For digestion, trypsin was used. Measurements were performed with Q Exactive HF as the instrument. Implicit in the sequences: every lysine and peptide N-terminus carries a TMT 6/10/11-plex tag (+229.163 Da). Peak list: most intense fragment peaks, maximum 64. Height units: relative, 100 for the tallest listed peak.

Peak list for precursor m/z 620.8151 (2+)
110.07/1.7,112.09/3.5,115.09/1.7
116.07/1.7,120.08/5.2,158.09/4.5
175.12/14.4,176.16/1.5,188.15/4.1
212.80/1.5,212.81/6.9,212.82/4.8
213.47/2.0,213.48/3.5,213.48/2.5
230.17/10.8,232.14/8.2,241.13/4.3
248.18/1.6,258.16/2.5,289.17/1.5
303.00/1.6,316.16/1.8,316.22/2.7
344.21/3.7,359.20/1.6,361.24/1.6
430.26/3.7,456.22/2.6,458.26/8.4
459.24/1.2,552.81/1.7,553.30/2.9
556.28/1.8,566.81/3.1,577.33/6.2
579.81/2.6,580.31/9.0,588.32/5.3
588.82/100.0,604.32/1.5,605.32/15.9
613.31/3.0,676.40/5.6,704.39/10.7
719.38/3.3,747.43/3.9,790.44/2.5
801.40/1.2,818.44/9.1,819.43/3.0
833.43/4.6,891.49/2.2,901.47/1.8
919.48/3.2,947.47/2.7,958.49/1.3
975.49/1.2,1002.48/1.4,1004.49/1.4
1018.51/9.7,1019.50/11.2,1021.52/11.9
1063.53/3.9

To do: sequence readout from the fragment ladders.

Taking the precursor at m/z 620.8151 with its charge of 2+, we get a neutral mass of 1239.616 Da.

b series, read from the N-terminus, starting from a proton (1.007):
b1 344.21: +343.20 = N with the terminal +229.16
b2 458.26: +114.05 = N
b3 605.32: +147.06 = F
b4 704.39: +99.07 = V
b5 818.44: +114.05 = N
b6 919.48: +101.04 = T
Spacing between the final b ion and MH+ minus water: 303.13 = a gap that may be M(+15.99) + R (this step gives no order)

These singly charged ions give only part of the sequence: NNFVNT[303.13].

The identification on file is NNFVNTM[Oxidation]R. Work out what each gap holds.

303.13 Da is M[Oxidation]R, whose residues add up to 303.137.
Its calculated mass is 1239.623 Da, and the precursor gives 1239.616.

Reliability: firm
Peak identities: 112.09 (R-17 immonium), 120.08 (F immonium), 158.09 (y1-17), 175.12 (y1), 230.17 (cleaved tag), 258.16 (y2-64), 316.22 (a1), 344.21 (b1), 359.20 (y3-64), 430.26 (a2), 458.26 (b2), 577.33 (a3), 588.82 (p-64^2), 605.32 (b3), 676.40 (a4), 704.39 (b4), 719.38 (y6-64), 790.44 (a5), 801.40 (b5-17), 818.44 (b5), 833.43 (y7-64), 891.49 (a6), 901.47 (b6-18), 919.48 (b6)